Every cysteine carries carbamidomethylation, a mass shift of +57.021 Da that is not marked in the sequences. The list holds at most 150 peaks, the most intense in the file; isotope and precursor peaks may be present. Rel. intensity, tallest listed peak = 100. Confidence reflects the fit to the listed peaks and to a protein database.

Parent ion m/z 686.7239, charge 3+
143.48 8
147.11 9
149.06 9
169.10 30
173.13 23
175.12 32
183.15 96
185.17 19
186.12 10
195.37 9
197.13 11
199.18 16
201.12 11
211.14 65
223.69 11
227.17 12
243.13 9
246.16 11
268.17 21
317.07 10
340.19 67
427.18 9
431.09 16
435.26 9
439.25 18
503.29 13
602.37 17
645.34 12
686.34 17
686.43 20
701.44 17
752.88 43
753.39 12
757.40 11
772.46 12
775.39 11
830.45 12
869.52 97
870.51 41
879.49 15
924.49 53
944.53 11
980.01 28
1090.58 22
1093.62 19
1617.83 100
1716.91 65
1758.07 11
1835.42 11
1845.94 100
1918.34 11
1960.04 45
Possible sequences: {"KLEVTLGEYGVPAVVAAVSR": "probable, 90%"}
Chemical formula: C93H156N24O28 | Calculated mass: 2057.1521 Da | Precursor error: -1.1 ppm | Explained intensity: 16% | Precursor neutral mass: 2057.150 Da
Peak labels:
m/z 175.12: y1
m/z 435.26: y9²⁺
m/z 503.29: y5
m/z 602.37: y6
m/z 701.44: y7
m/z 772.46: y8
m/z 869.52: y9
m/z 1090.58: b10

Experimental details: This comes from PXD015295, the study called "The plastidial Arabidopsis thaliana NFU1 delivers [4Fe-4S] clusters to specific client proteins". Sample from Arabidopsis thaliana. Sample details: material: seedlings; time: 14 days; extract: anti-GFP co-immunoprecipitate. Proteolytic enzyme: trypsin. The mass spectrometer was Q Exactive. Peaks come from MaxQuant's processed lists, in which most multiply charged fragments are given as 1+.